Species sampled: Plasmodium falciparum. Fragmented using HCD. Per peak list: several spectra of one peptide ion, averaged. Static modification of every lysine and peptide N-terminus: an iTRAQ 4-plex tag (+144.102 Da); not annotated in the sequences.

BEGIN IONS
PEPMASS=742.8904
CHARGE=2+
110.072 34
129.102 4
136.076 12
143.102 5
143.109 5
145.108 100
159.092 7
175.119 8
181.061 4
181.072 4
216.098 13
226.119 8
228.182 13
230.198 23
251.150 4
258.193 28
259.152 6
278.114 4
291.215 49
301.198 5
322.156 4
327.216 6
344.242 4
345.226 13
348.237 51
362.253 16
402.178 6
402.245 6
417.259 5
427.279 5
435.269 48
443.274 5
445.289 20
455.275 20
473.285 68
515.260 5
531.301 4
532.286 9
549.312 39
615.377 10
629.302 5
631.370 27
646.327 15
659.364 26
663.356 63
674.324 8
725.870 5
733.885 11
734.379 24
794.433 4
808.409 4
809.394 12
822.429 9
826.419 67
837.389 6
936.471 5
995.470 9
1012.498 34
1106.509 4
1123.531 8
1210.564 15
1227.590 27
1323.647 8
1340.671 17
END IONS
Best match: ISQWYNNSGK
Confidence: 99%
PTMs: only the fixed ones
Calculated mass: 1483.7663 Da
Explained intensity: 81%
Backbone bonds with an ion: 9 of 9
Matched peaks:
145.108	tag ion
473.285	b3
826.419	y6
663.356	y5
348.237	y2
291.215	y1
435.269	y3
549.312	y4
1012.498	y7
258.193	b1
631.370	a4
1227.590	y9
659.364	b4
734.379	prec-NH3(2+)
230.198	a1
455.275	b3-H2O
445.289	a3
646.327	y5-NH3
1210.564	y9-NH3
216.098	internal SQ
345.226	b2
136.076	imm(Y)
809.394	y6-NH3
733.885	prec-H2O(2+)
532.286	y4-NH3
822.429	b5
995.470	y7-NH3
1123.531	y8-NH3
159.092	imm(W)
402.178	internal SQW
327.216	b2-H2O
936.471	b6
417.259	y3-H2O
808.409	y6-H2O
794.433	a5
278.114	internal YN
531.301	y4-H2O